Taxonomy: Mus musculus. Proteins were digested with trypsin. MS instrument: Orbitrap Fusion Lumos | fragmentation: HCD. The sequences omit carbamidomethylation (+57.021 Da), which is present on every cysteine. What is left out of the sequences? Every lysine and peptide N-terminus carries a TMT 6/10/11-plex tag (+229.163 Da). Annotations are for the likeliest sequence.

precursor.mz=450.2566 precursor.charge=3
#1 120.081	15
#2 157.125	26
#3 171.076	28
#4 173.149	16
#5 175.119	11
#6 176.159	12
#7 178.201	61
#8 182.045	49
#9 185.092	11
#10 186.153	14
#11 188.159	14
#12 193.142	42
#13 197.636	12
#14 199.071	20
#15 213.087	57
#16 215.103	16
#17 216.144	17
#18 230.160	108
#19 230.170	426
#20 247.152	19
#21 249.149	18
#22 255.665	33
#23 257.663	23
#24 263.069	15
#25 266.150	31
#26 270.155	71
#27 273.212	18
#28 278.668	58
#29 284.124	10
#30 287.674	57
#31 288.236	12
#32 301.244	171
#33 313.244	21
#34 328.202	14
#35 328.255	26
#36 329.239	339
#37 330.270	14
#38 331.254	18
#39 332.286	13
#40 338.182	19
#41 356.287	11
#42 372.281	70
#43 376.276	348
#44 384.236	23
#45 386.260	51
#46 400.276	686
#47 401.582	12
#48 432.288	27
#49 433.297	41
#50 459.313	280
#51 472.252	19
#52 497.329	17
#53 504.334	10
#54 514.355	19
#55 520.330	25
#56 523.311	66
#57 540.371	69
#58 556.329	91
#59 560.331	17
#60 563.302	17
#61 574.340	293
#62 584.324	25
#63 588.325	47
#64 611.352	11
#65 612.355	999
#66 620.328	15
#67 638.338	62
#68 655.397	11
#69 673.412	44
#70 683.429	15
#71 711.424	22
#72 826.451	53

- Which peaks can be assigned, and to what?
  376.276 [y1+], 523.311 [y2+], 638.338 [y3+], 329.239 [b1+], 400.276 [b2+], 497.329 [b3+], 612.355 [b4+], 711.424 [b5+], 826.451 [b6+], 459.313 [y2-CH4SO+], 574.340 [y3-CH4SO+], 620.328 [y3-H2O+], 673.412 [y4-CH4SO+], 301.244 [a1+], 372.281 [a2+], 683.429 [a5+], 185.092 [PD-CO internal], 213.087 [PD internal], 215.103 [DV internal], 263.069 [DM[Oxidation] internal], 284.124 [APD internal], 230.170 [intact tag]

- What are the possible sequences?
    VAPDVDM[Oxidation]K (99%)

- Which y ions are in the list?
  y1, y2 and y3.

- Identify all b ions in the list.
  b1, b2, b3, b4, b5 and b6.

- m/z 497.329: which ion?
  m/z 497.329 is labelled b3+, which refers to the first 3 residues (VAP), charge 1+.

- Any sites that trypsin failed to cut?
  No missed sites.